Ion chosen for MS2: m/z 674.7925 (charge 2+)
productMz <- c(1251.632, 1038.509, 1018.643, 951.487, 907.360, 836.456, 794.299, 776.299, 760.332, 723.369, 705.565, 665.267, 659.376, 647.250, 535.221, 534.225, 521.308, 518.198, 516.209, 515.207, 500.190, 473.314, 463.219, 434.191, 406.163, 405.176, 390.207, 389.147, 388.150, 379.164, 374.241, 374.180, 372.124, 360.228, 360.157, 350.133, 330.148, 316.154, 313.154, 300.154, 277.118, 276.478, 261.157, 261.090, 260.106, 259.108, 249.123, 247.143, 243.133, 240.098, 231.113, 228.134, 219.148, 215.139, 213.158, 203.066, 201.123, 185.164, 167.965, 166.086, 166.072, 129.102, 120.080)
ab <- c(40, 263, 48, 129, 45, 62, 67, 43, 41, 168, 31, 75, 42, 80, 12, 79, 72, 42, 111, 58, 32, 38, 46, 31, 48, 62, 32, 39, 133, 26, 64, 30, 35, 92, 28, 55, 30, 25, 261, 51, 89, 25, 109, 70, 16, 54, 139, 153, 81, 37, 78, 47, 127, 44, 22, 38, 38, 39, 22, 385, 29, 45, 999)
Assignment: EFEQMELEFF, probability 0.99
Modified residues: none
Chemical formula: C63H85N11O20S
Precursor error: +0.8 ppm
Cleavages seen: 7 of 9
Specificity: one end was not made by the enzyme
Residues the ladder does not order: E1-F2, L7-E8
Labelled peaks: 120.080 is imm F, 166.086 is y1, 215.139 is int EL-28, 243.133 is int EL, 249.123 is a2, 259.108 is b2-18, 260.106 is int QM, 261.090 is int ME, 277.118 is b2, 313.154 is y2, 388.150 is b3-18, 389.147 is int EQM, 405.176 is int FEQ, 406.163 is b3, 516.209 is b4-18, 534.225 is b4, 647.250 is b5-18, 665.267 is b5, 776.299 is b6-18, 794.299 is b6

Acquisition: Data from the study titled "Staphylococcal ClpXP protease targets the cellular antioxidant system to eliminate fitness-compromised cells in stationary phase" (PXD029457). The specimen is from Staphylococcus aureus. Enzyme: trypsin. Recorded on Orbitrap Fusion Lumos.